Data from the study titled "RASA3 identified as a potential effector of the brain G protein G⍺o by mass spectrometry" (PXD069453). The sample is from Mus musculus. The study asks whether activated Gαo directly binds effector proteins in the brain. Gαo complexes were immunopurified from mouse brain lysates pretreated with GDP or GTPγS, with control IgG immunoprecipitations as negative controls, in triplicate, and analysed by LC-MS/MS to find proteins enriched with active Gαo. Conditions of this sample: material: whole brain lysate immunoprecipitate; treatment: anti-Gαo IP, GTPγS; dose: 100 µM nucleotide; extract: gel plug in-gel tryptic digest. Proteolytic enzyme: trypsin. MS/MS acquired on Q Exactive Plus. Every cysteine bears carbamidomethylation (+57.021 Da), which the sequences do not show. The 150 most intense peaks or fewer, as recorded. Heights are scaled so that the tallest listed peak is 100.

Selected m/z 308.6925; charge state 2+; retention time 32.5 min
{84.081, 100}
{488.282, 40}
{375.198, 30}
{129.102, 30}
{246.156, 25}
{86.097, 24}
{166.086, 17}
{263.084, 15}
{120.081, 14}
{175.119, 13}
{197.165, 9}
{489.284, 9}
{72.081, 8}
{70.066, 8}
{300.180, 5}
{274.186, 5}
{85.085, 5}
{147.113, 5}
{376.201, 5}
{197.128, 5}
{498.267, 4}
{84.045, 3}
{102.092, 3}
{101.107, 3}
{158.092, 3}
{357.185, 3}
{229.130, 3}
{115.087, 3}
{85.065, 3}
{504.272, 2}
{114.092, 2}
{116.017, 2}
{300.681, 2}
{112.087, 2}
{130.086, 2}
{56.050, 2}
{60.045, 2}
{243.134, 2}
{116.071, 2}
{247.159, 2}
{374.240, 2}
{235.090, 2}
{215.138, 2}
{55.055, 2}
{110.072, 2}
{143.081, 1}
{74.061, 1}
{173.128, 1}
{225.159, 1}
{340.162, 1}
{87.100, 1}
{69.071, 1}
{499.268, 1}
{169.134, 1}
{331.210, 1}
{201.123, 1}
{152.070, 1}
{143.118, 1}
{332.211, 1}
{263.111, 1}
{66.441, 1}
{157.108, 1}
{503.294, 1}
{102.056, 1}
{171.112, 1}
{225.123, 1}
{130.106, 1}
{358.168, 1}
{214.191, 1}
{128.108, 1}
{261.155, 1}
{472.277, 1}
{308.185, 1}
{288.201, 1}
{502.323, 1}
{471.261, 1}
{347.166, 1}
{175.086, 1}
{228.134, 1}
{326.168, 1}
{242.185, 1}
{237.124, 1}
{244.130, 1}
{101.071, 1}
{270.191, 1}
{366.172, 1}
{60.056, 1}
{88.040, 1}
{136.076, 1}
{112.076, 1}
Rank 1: KVAGGGK
ID confidence: moderate
Also possible: nothing close
Observed mass: 615.370 Da
Fragment assignments:
  84.081 imm. K-NH3
  488.282 y6
  129.102 y1-H2O
  489.284 y6 M+1
  72.081 imm. V
  300.180 prec-NH3++
  85.085 imm. K-NH3 M+1
  147.113 y1
  101.107 a1
  300.681 prec-NH3++ M+1
  130.086 y1-NH3
  130.106 y1-H2O M+1
  261.155 y3
  471.261 y6-NH3
  244.130 y3-NH3